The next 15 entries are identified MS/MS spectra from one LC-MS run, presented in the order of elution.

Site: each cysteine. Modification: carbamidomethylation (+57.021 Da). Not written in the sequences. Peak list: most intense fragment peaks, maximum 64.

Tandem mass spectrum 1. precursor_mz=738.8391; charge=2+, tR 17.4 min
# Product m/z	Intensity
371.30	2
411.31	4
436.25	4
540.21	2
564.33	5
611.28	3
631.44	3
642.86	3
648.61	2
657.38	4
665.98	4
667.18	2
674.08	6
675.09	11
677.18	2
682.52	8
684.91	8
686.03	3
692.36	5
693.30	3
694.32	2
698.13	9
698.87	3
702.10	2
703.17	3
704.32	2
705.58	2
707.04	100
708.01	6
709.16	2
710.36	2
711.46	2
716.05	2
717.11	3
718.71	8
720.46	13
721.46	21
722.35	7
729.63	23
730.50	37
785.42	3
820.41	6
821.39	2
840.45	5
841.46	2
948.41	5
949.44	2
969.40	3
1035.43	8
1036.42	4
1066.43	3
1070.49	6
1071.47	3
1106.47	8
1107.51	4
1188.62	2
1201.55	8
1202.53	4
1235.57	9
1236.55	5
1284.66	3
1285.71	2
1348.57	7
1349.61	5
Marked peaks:
411.31: y(3) +YTK
540.21: y(4) +E
611.28: y(5) +A
840.45: y(7) +TQ
969.40: y(8) +E
1070.49: y(9) +T
1348.57: y(11) +M[Oxidation]M
675.09: y(11)²⁺
1066.43: b(9)
720.46: b(6)-H2O
721.46: y(6)-H2O or b(6)-NH3
729.63: parent-H2O²⁺
841.46: y(7)+i
1071.47: y(9)+i
1349.61: y(11)+i
Best hit: KM[Oxidation]MTETQAEYTK
Reliability: 0.85
Not ruled out: KMM[Oxidation]TETQAEYTK (confidence 0.15)
The doubt is over which residue is modified.
Formula: C61H101N15O23S2; Backbone bonds with an ion: 7 of 11; Observed mass: 1475.664 Da

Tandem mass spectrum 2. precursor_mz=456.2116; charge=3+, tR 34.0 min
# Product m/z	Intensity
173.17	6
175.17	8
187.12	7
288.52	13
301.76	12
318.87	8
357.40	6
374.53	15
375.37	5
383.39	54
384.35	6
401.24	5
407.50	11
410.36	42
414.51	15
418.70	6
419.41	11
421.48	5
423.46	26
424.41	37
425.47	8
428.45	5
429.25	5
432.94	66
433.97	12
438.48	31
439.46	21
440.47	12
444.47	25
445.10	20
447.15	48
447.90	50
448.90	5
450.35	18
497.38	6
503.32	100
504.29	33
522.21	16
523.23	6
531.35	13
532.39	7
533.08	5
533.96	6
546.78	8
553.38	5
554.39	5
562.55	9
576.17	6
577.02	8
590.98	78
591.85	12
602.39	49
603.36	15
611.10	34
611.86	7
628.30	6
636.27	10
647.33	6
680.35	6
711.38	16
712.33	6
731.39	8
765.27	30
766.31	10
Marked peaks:
503.32: y(4)
602.39: y(5) +V
301.76: y(5)²⁺
731.39: y(6) +E
423.46: y(7)²⁺ +N
522.21: b(5)
636.27: b(6) +N
765.27: b(7) +E
383.39: b(7)²⁺
432.94: b(8)²⁺ +V
497.38: b(9)²⁺ +E
611.10: b(11)²⁺ +QV
504.29: y(4)+i
523.23: b(5)+i
603.36: y(5)+i
766.31: b(7)+i
Best hit: M[Oxidation]DSTANEVEQVK
Reliability: 0.90
Not ruled out: none
Formula: C54H91N15O24S; Backbone bonds with an ion: 6 of 11; Observed mass: 1365.613 Da

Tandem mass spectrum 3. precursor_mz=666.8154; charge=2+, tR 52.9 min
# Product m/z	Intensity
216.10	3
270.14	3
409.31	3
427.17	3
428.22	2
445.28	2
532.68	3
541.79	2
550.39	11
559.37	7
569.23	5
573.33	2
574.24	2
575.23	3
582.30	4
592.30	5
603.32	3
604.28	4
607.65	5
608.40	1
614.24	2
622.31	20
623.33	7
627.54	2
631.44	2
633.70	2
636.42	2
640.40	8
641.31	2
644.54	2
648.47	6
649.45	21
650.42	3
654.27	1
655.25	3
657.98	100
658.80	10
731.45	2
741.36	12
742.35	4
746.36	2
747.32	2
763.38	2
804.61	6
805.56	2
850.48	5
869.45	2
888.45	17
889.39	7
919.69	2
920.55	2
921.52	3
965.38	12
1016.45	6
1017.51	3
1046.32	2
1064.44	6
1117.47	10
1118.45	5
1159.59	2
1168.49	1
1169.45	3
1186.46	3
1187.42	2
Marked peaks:
409.31: y(3) +YVK
569.23: y(4) +C
640.40: y(5) +A
741.36: y(6) +T
888.45: y(7) +F
1016.45: y(8) +Q
1117.47: y(9) +T
559.37: y(9)²⁺
216.10: b(2) +TN
445.28: b(4) +TQ
592.30: b(5) +F
1186.46: b(10)
622.31: y(5)-H2O
550.39: y(9)-H2O²⁺
427.17: b(4)-H2O
574.24: b(5)-H2O
575.23: b(5)-NH3
746.36: b(7)-H2O
1168.49: b(10)-H2O
1169.45: b(10)-NH3
657.98: parent-H2O²⁺
641.31: y(5)+i
742.35: y(6)+i
889.39: y(7)+i
1017.51: y(8)+i
1118.45: y(9)+i
1187.42: b(10)+i
Best hit: TNTQFTACYVK
Reliability: 0.99
Not ruled out: none
Formula: C58H89N15O19S; Backbone bonds with an ion: 8 of 10; Protein match: Uncharacterized protein (A0A8W8MLN5); Species: Magallana gigas; Observed mass: 1331.616 Da

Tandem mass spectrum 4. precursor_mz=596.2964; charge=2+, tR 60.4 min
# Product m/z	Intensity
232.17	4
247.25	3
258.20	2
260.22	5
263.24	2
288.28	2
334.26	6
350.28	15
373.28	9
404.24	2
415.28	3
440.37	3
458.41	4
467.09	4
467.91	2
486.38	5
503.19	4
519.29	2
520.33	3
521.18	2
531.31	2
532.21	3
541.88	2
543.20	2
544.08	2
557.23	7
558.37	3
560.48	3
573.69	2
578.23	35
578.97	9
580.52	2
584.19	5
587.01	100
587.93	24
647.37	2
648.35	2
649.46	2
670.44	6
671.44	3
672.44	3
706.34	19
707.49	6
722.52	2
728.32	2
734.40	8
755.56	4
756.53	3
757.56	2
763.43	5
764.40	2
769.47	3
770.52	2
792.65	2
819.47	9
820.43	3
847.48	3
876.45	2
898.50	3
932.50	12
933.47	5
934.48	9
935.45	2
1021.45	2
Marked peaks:
520.33: y(5)
649.46: y(6) +E
706.34: y(7) +G
819.47: y(8) +L
932.50: y(9) +L
260.22: b(2) +CV
373.28: b(3) +L
486.38: b(4) +L
672.44: b(6) +GE
232.17: a(2)
587.01: parent-H2O²⁺
707.49: y(7)+i
820.43: y(8)+i
933.47: y(9)+i
Best hit: CVLLGEGCVGK
Reliability: 0.99
Not ruled out: none
Formula: C49H86N14O16S2; Backbone bonds with an ion: 5 of 10; Protein match: Ras-related protein Rab-21 (CGI_10008385, K1PDE3); Species: Magallana gigas; Observed mass: 1190.578 Da

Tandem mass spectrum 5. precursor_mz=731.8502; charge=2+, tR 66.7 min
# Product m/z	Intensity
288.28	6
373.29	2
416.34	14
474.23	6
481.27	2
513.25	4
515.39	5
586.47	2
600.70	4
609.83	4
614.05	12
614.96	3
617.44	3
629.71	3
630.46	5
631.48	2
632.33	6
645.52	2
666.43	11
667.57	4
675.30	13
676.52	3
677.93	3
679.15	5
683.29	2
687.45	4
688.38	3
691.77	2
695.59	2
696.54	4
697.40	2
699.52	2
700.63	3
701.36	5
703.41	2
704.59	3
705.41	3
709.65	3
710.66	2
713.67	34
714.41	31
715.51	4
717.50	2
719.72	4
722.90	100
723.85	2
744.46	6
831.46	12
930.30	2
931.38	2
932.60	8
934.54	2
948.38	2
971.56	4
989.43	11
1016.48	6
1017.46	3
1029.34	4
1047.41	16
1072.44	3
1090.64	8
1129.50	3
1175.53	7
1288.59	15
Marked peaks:
288.28: y(2) +LR
416.34: y(3) +Q
515.39: y(4) +V
630.46: y(5) +D
744.46: y(6) +N
831.46: y(7) +S
932.60: y(8) +T
989.43: y(9) +G
1090.64: y(10) +T
609.83: y(11)²⁺ +Q
675.30: y(12)²⁺ +M
373.29: b(3) +[Acetyl]-AMQ
474.23: b(4) +T
632.33: b(6) +GT
948.38: b(9) +SND
1047.41: b(10) +V
1175.53: b(11) +Q
1288.59: b(12) +L
971.56: y(9)-H2O
666.43: y(12)-H2O²⁺
513.25: b(5)-H2O
701.36: b(7)-H2O
722.90: parent-H2O²⁺
631.48: y(5)+i
Best hit: [Acetyl]-AMQTGTSNDVQLR
Reliability: 0.99
Not ruled out: none
Formula: C58H99N19O23S; Backbone bonds with an ion: 12 of 12; Protein match: ATP-dependent 6-phosphofructokinase (A0A8W8NW87); Species: Magallana gigas; Observed mass: 1461.686 Da

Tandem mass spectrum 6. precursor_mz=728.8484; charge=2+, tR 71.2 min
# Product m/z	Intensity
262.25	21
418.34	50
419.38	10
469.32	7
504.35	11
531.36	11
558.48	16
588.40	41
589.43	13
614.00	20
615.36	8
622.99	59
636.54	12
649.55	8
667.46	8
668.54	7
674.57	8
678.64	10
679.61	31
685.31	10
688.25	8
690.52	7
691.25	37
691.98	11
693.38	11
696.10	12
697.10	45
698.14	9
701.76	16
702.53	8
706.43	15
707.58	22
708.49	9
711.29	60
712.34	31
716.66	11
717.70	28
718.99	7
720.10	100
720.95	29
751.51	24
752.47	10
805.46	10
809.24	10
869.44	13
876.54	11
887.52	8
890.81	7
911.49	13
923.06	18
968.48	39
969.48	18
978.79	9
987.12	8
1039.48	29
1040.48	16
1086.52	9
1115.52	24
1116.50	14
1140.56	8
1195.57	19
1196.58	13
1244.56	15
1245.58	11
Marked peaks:
262.25: y(2) +SR
418.34: y(4) +GV
531.36: y(5) +L
588.40: y(6) +G
751.51: y(7) +Y
911.49: y(8) +C
968.48: y(9) +G
1115.52: y(10) +M[Oxidation]
558.48: y(10)²⁺
1244.56: y(11) +E
622.99: y(11)²⁺
679.61: y(12)²⁺ +L
706.43: b(6)
869.44: b(7) +Y
1039.48: b(9) +GL
1195.57: b(11) +GV
688.25: b(6)-H2O
720.10: parent-H2O²⁺
419.38: y(4)+i
589.43: y(6)+i
752.47: y(7)+i
969.48: y(9)+i
1040.48: b(9)+i
1116.50: y(10)+i
1196.58: b(11)+i
1245.58: y(11)+i
Best hit: VLEM[Oxidation]GCYGLGVSR
Reliability: 0.99
Not ruled out: none
Formula: C61H101N17O20S2; Backbone bonds with an ion: 10 of 12; Observed mass: 1455.682 Da

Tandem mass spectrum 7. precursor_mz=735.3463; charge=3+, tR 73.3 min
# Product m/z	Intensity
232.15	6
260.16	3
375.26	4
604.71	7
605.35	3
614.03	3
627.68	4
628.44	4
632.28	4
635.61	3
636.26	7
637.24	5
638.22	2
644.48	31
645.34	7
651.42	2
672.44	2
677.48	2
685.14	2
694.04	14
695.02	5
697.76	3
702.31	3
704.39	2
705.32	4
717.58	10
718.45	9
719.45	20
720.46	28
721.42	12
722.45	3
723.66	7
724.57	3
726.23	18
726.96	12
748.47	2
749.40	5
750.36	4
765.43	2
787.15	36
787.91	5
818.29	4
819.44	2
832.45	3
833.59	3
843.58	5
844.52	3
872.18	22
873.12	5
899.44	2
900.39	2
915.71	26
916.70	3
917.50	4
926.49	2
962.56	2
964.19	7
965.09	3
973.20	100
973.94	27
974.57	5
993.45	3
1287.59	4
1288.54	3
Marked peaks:
1287.59: y(12)
644.48: y(12)²⁺
694.04: y(13)²⁺ +V
787.15: y(14)²⁺ +W
843.58: y(15)²⁺ +L
872.18: y(16)²⁺ +G
915.71: y(17)²⁺ +S
973.20: y(18)²⁺ +D
260.16: b(2) +CV
375.26: b(3) +D
632.28: b(6) +SGL
818.29: b(7) +W
917.50: b(8) +V
899.44: b(8)-H2O
232.15: a(2)
819.44: b(7)+i
1288.54: y(12)+i
Best hit: CVDSGLWVPEANKGQETEGK
Reliability: 0.90
Not ruled out: none
Formula: C93H146N26O34S; Backbone bonds with an ion: 7 of 19; Observed mass: 2203.017 Da

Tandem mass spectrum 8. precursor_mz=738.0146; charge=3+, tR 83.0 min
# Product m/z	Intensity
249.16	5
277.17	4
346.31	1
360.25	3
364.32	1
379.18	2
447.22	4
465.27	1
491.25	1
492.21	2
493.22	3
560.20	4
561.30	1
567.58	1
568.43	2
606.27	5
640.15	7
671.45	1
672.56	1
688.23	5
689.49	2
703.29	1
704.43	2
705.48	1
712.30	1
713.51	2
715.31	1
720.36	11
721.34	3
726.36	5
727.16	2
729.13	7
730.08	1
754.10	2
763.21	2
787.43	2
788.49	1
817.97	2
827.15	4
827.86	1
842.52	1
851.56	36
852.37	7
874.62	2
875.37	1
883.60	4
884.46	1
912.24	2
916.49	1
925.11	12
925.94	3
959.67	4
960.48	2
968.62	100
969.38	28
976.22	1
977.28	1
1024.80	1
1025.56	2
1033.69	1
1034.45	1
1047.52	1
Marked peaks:
447.22: y(4)
688.23: y(6) +QI
787.43: y(7) +V
851.56: y(15)²⁺
925.11: y(16)²⁺ +F
968.62: y(17)²⁺ +S
277.17: b(2) +YL
713.51: b(12)²⁺
827.15: b(14)²⁺ +VQ
883.60: b(15)²⁺ +I
493.22: b(4)-H2O
817.97: b(14)-H2O²⁺
249.16: a(2)
788.49: y(7)+i
Best hit: YLSFPARGEDCEVQIGENK
Reliability: 0.99
Not ruled out: none
Formula: C95H146N26O33S; Backbone bonds with an ion: 7 of 18; Protein match: Alpha-crystallin B chain (CGI_10012084, K1PS84); Species: Magallana gigas; Observed mass: 2211.022 Da

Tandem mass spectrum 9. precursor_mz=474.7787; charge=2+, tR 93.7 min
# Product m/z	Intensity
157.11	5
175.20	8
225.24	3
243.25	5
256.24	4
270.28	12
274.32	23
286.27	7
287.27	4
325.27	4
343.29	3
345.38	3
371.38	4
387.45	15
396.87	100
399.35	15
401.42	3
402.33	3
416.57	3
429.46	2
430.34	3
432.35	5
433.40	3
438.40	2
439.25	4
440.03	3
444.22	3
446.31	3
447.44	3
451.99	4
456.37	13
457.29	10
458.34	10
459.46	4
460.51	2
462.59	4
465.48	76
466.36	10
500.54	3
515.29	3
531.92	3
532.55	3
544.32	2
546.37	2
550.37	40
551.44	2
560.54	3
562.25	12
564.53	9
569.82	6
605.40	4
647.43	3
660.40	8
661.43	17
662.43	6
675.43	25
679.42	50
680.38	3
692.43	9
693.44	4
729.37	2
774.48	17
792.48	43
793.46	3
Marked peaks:
175.20: y(1) +R
274.32: y(2) +V
387.45: y(3) +L
550.37: y(4) +Y
679.42: y(5) +E
792.48: y(6) +I
396.87: y(6)²⁺
270.28: b(3) +GVI
399.35: b(4) +E
562.25: b(5) +Y
675.43: b(6) +L
774.48: b(7) +V
256.24: y(2)-H2O
661.43: y(5)-H2O
544.32: b(5)-H2O
647.43: a(6)
465.48: parent-H2O²⁺
551.44: y(4)+i
680.38: y(5)+i
793.46: y(6)+i
Best hit: GVIEYLVR
Reliability: 0.99
Not ruled out: none
Formula: C44H73N11O12; Backbone bonds with an ion: 6 of 7; Observed mass: 947.543 Da

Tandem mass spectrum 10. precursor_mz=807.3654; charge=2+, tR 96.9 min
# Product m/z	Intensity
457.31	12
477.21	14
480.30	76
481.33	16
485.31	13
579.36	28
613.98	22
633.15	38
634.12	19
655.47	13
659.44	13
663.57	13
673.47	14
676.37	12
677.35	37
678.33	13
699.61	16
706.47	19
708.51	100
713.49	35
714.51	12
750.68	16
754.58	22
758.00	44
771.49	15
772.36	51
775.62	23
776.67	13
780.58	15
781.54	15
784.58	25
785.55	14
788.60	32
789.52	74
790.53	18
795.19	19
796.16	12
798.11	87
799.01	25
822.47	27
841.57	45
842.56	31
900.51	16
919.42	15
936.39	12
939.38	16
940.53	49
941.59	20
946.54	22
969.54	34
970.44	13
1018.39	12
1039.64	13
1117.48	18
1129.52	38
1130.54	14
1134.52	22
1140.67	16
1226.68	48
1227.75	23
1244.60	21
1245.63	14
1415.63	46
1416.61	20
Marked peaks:
480.30: y(4)
579.36: y(5) +V
822.47: y(7) +NE
969.54: y(8) +F
1129.52: y(9) +C
1244.60: y(10) +D
1415.63: y(12) +GN
758.00: y(13)²⁺ +V
485.31: b(5)
1134.52: b(10)
1018.39: b(9)-NH3
1117.48: b(10)-NH3
457.31: a(5)
708.51: y(6) or y(12)²⁺
798.11: parent-H2O²⁺
481.33: y(4)+i
970.44: y(8)+i
1130.54: y(9)+i
1245.63: y(10)+i
1416.61: y(12)+i
Best hit: VVGNDCFNEVFEGK
Reliability: 0.99
Not ruled out: none
Formula: C70H104N18O24S; Backbone bonds with an ion: 8 of 13; Observed mass: 1612.716 Da

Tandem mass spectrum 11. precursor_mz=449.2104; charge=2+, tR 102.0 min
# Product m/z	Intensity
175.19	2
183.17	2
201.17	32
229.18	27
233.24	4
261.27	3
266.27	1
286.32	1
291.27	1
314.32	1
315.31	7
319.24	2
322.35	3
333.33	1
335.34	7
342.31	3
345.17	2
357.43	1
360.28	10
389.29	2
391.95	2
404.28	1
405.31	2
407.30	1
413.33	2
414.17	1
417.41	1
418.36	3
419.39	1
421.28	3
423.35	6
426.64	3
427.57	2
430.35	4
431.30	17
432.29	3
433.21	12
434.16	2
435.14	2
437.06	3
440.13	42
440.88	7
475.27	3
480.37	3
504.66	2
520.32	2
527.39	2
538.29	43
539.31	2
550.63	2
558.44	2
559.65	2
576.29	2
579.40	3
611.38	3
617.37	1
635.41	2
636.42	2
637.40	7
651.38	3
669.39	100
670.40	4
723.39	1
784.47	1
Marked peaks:
322.35: y(2) +FR
423.35: y(3) +T
538.29: y(4) +D
669.39: y(5) +M
335.34: y(5)²⁺
391.95: y(6)²⁺ +L
229.18: b(2) +DL
360.28: b(3) +M
475.27: b(4) +D
651.38: y(5)-H2O
342.31: b(3)-H2O
201.17: a(2)
440.13: parent-H2O²⁺
539.31: y(4)+i
670.40: y(5)+i
Best hit: DLMDTFR
Reliability: 0.99
Not ruled out: none
Formula: C38H60N10O13S; Backbone bonds with an ion: 5 of 6; Protein match: Heat shock 70 kDa protein 12A (CGI_10010886, K1PQR6); Species: Magallana gigas; Observed mass: 896.406 Da

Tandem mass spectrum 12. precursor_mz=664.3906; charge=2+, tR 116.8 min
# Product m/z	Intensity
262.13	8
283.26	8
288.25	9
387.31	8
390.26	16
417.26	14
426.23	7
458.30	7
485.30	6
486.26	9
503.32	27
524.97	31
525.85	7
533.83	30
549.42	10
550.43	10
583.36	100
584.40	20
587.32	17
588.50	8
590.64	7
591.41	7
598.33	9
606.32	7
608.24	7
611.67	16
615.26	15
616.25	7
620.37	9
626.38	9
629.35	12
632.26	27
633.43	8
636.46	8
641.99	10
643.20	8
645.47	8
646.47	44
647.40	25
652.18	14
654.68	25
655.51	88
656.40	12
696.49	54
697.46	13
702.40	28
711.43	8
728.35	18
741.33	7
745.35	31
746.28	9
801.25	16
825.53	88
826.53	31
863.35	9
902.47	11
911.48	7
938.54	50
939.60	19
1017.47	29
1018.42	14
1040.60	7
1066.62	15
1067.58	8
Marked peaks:
288.25: y(2) +LR
387.31: y(3) +V
583.36: y(5) +PV
696.49: y(6) +L
825.53: y(7) +E
938.54: y(8) +L
1066.62: y(9) +Q
533.83: y(9)²⁺
262.13: b(2) +FN
390.26: b(3) +Q
503.32: b(4) +L
632.26: b(5) +E
745.35: b(6) +L
1040.60: b(9) +PVV
524.97: y(9)-H2O²⁺
485.30: b(4)-H2O
615.26: b(5)-NH3
728.35: b(6)-NH3
486.26: y(4) or b(4)-NH3
655.51: parent-H2O²⁺
584.40: y(5)+i
616.25: b(5)-NH3+i
633.43: b(5)+i
697.46: y(6)+i
746.28: b(6)+i
826.53: y(7)+i
939.60: y(8)+i
1067.58: y(9)+i
Best hit: FNQLELPVVLR
Reliability: 0.99
Not ruled out: none
Formula: C62H102N16O16; Backbone bonds with an ion: 7 of 10; Observed mass: 1326.767 Da

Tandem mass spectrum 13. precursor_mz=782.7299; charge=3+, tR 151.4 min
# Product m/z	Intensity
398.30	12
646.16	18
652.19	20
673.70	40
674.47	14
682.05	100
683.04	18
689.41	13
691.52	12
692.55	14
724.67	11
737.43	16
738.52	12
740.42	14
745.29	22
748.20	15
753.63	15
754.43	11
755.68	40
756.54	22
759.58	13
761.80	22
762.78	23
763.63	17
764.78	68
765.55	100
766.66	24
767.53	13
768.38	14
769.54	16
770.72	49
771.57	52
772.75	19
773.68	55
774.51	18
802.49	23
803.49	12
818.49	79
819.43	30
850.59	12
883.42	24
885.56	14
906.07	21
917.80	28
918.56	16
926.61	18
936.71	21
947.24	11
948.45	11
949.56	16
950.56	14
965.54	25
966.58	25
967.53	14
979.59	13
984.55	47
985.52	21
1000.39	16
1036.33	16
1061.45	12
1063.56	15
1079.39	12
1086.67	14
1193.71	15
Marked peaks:
818.49: y(7)
965.54: y(8) +F
682.05: y(11)²⁺ +PWN
926.61: y(16)²⁺
984.55: b(10)
691.52: b(13)²⁺ +PWN
764.78: b(14)²⁺ +F
906.07: b(17)²⁺ +PNA
979.59: b(18)²⁺ +M[Oxidation]
1036.33: b(19)²⁺ +I
1086.67: b(20)²⁺ +T
1063.56: b(11)-H2O
883.42: b(9) or y(15)²⁺
819.43: y(7)+i
985.52: b(10)+i
Best hit: QPIGVSGMITPWNFPNAM[Oxidation]ITR
Reliability: 0.90
Not ruled out: none
Formula: C105H164N28O29S2; Backbone bonds with an ion: 8 of 20; Observed mass: 2345.168 Da

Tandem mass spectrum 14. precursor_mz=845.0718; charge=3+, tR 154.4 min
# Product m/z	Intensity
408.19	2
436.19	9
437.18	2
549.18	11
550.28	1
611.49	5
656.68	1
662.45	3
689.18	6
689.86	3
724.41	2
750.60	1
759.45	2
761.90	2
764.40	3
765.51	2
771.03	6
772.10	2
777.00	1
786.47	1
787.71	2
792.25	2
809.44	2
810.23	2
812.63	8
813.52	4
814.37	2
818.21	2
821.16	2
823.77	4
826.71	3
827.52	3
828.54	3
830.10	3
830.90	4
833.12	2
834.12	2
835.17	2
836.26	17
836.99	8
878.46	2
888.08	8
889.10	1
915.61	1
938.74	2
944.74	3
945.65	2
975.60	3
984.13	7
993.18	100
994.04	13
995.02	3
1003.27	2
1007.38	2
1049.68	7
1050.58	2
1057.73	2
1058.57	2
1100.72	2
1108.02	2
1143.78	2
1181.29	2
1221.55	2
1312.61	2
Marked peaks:
1221.55: y(11)
611.49: y(11)²⁺
771.03: y(13)²⁺ +YR
888.08: y(15)²⁺ +SF
944.74: y(16)²⁺ +I
993.18: y(17)²⁺ +P
436.19: b(3) +[Acetyl]-MDF
549.18: b(4) +L
1312.61: b(10)
836.26: y(14)-NH3²⁺
408.19: a(3)
437.18: b(3)+i
550.28: b(4)+i
Best hit: [Acetyl]-MDFLPISFYRPGYQAQGTPM[Oxidation]R
Reliability: 0.90
Not ruled out: none
Formula: C115H169N29O32S2; Backbone bonds with an ion: 6 of 20; Observed mass: 2532.194 Da

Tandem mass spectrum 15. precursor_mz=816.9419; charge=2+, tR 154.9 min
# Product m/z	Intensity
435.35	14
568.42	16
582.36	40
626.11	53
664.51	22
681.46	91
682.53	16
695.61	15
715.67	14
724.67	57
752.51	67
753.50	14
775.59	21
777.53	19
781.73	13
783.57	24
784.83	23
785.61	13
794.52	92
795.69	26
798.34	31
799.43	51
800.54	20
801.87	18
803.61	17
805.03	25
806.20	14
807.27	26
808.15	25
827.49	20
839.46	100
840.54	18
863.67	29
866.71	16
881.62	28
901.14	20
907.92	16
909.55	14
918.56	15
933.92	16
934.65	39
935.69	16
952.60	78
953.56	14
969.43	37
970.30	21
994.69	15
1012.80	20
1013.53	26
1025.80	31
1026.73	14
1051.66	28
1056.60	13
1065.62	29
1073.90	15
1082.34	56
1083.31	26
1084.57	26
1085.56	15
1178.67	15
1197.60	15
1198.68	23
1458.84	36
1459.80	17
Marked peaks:
435.35: y(3) +M[Oxidation]LR
582.36: y(4) +M[Oxidation]
752.51: y(6) +AV
839.46: y(7) +S
952.60: y(8) +L
1065.62: y(9) +L
1178.67: y(10) +L
724.67: y(13)²⁺ +PTA
781.73: y(14)²⁺ +N
568.42: b(6)
794.52: b(8) +LL
881.62: b(9) +S
1051.66: b(11) +AV
1198.68: b(12) +M[Oxidation]
1458.84: b(14) +M[Oxidation]L
777.53: b(8)-NH3
934.65: b(10)-H2O
681.46: b(7) or y(5)
753.50: y(6)+i
795.69: b(8)+i
840.54: y(7)+i
935.69: b(10)-H2O+i
953.56: y(8)+i
1459.80: b(14)+i
Best hit: ANPTALLLSAVM[Oxidation]M[Oxidation]LR
Reliability: 0.99
Not ruled out: none
Formula: C70H125N19O21S2; Backbone bonds with an ion: 10 of 14; Observed mass: 1631.869 Da

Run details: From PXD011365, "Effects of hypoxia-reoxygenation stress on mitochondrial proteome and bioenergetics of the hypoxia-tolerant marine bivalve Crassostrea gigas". Sample origin: Magallana gigas. Proteins were cut into peptides with trypsin. Fragmentation technique: CID. The fragment scans are low resolution (about ±0.5 m/z).